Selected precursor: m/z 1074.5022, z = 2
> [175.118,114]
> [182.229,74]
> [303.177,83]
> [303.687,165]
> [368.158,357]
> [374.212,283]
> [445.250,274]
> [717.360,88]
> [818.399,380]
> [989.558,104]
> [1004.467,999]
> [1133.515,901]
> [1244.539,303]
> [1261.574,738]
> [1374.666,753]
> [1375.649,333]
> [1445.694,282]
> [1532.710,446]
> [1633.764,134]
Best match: GFYFTSALQEGETNSAAAQR (99%)
Chemical formula: C93H138N26O33 | Precursor mass error: -1.0 ppm | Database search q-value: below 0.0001 | Measured neutral mass: 2146.990 Da | Residues whose order the peaks leave open: G1-Y3, G11-E12, N14-A16
Annotation: 1004.467: y10, 1133.515: y11, 1374.666: y13, 1261.574: y12, 1532.710: y15, 818.399: y8, 368.158: b3, 1244.539: y12-NH3, 374.212: y3, 1445.694: y14, 445.250: y4, 1633.764: y16, 175.118: y1, 717.360: y7, 303.177: y2

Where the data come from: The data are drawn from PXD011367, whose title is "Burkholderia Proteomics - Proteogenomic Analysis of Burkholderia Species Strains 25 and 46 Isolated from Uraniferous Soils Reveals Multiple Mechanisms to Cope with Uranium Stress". The biological material was derived from Burkholderia sp. H5.7(2011). Experimental condition: strain: SRS-46; genome: SAMN08567954; material: cells; treatment: uranyl nitrate; dose: 1000 µM uranium; time: 1 day; medium: 4 M medium with 0.04% yeast extract. The protease here was trypsin. The experiment used Q Exactive as its mass spectrometer.